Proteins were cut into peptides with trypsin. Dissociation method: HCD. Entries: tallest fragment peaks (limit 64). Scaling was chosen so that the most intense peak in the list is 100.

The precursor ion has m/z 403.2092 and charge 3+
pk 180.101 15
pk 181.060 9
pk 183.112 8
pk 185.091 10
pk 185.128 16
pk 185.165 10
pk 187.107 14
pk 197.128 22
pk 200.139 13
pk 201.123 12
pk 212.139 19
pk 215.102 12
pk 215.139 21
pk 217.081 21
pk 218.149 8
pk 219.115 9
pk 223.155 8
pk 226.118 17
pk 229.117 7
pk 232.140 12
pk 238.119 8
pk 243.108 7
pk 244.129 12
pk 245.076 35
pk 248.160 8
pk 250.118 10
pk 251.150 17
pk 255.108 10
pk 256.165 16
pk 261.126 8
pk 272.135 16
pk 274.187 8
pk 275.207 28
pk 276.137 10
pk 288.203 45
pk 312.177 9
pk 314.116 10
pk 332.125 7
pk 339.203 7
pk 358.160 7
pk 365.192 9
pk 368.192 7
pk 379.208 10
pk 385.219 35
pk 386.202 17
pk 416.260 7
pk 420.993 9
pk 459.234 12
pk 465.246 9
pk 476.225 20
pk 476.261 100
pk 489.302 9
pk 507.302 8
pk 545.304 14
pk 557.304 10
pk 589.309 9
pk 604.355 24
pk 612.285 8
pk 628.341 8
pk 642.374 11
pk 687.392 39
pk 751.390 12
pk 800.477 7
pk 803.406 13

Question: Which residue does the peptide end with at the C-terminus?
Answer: The residue is arginine (R).

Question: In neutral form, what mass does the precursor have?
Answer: 1206.606 Da, found by subtracting 1.00728 from the m/z and multiplying the difference by 3.

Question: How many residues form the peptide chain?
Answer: The peptide has 10 residues.

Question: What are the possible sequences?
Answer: VDEIM(ox)KPGFR
Estimated probability: 0.99

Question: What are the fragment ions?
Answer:
a2	187.11
b2	215.10
y3	379.21
y4-NH3	459.23
y4	476.26
y5	604.36
y6-CH4SO	687.39
y6	751.39
y7-CH4SO	800.48